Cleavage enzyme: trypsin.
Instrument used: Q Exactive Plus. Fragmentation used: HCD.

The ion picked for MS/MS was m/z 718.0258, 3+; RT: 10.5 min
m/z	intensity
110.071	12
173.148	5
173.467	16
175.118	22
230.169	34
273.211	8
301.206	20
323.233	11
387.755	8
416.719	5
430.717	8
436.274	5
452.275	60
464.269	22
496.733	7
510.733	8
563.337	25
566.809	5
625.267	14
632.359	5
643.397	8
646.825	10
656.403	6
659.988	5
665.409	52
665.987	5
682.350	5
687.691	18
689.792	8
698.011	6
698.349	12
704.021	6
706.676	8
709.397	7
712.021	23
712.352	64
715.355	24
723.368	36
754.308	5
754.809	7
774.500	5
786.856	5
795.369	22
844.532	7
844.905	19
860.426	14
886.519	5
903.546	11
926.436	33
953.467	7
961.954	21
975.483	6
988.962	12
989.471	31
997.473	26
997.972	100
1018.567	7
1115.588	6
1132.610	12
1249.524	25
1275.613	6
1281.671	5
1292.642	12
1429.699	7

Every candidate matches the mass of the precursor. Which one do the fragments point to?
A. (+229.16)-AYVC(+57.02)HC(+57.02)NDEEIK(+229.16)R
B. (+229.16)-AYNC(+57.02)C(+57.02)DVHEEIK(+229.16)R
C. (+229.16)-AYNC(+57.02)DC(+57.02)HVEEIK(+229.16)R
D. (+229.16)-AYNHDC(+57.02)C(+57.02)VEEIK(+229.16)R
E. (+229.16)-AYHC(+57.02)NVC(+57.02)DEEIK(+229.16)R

Choice A, (+229.16)-AYVC(+57.02)HC(+57.02)NDEEIK(+229.16)R.

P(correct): 99%
Assignments: 712.352 (prec-NH3^3+); 452.275 (y5^2+); 723.368 (b4); 230.169 (cleaved tag); 926.436 (y12^2+); 989.471 (b12^2+); 1249.524 (b8); 563.337 (b3); 715.355 (y9^2+); 712.021 (prec-H2O^3+); 464.269 (b2); 175.118 (y1); 795.369 (y10^2+); 301.206 (b1); 844.905 (y11^2+); 625.267 (b8^2+); 860.426 (b5); 110.071 (Imm-H); 1132.610 (y7); 1292.642 (y8); 903.546 (y5); 323.233 (y3^2+); 646.825 (y8^2+); 273.211 (a1); 689.792 (b9^2+); 430.717 (b5^2+); 387.755 (y4^2+); 510.733 (b6^2+); 754.809 (b10^2+ isotope); 1018.567 (y6); 1429.699 (y9); 1275.613 (y8-NH3); 1115.588 (y7-NH3); 566.809 (y7^2+); 774.500 (y4); 436.274 (a2); 754.308 (b10^2+); 786.856 (y10-NH3^2+); 886.519 (y5-NH3)